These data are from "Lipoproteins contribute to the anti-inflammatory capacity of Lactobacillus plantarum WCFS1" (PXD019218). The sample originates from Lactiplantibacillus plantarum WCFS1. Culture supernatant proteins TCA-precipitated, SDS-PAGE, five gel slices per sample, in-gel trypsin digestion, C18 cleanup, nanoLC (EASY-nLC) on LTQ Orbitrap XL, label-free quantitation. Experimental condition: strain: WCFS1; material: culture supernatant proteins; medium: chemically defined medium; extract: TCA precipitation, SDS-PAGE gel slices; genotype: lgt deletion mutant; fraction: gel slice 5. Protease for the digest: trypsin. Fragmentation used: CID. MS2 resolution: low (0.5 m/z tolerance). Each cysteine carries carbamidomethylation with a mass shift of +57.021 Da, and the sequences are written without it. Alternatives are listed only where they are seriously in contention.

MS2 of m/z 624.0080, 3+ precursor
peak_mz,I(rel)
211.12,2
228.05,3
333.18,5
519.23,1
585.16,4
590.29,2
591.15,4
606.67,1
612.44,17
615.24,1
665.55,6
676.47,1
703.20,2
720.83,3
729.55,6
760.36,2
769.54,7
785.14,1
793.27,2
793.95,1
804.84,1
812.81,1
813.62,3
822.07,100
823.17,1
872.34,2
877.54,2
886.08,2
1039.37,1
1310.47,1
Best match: VQGQQANTVIKIAADAKD
Reliability: very high, 99%
Not ruled out: nothing close
PTMs: none
Theoretical neutral mass: 1868.9956 Da
Share of listed intensity explained: 81%
Bonds covered: 8 of 17
Protein: Extracellular protein (lp_2809, F9URS2)
Taxon: Lactiplantibacillus plantarum
Neutral mass: 1869.002 Da
Order taken from the database: N7-I12, A13-D15, A16-D18
Marked peaks: 228.05 [b2] | 333.18 [y3] | 590.29 [y6] | 591.15 [y17(3+)] | 612.44 [b6] | 665.55 [y13(2+)] | 729.55 [y14(2+)] | 769.54 [b15(2+)] | 793.27 [y15(2+)] | 822.07 [y16(2+)]